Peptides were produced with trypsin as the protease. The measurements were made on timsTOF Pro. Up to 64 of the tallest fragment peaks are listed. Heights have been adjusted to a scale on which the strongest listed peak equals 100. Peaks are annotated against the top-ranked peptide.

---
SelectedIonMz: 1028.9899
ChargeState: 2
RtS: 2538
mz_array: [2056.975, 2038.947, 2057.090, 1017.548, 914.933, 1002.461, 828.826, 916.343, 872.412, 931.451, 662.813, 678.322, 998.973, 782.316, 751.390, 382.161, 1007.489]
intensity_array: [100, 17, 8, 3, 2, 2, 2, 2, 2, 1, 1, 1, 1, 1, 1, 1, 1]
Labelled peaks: b8 (872.412), parent (2056.975)
Putative peptide: QTATGYLHSGYQGQLNYR [uncertain, 60%]